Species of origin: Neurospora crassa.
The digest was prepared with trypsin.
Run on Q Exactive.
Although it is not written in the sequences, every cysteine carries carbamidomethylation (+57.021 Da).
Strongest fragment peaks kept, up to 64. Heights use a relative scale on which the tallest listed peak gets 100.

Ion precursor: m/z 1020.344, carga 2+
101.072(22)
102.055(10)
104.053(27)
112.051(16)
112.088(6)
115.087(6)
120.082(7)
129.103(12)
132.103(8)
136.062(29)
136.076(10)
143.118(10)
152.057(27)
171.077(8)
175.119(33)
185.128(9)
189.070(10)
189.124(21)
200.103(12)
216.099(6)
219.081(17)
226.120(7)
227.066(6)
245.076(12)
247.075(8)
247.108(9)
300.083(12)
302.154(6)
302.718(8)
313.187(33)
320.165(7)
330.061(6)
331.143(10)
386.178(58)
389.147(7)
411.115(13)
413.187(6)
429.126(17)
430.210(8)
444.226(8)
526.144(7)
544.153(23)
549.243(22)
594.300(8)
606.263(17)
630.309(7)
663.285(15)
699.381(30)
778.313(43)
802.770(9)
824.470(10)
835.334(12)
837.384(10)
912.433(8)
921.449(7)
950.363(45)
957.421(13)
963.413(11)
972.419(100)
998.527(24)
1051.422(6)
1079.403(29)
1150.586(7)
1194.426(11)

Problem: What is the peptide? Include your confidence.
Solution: RGGDYGGDGDEDS[Phospho]DEDMGL
Confidence: 99%
Lower-ranked matches: none

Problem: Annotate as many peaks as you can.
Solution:
132.10 y1
189.12 y2
320.17 y3
386.18 b4
549.24 b5
606.26 b6
663.29 b7
778.31 b8
835.33 b9
950.36 b10
1079.40 b11
1194.43 b12
302.15 y3-H2O
102.06 immonium E
104.05 immonium M
112.09 immonium R-NH3
136.08 immonium Y

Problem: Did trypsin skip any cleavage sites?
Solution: 1 left uncut: after R1.

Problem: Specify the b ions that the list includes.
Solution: b4, b5, b6, b7, b8, b9, b10, b11 and b12.

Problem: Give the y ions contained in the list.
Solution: y1, y2 and y3.

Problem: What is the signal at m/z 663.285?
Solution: The peak at m/z 663.285 is the ion b7, which here means the first 7 residues (RGGDYGG), charge 1+.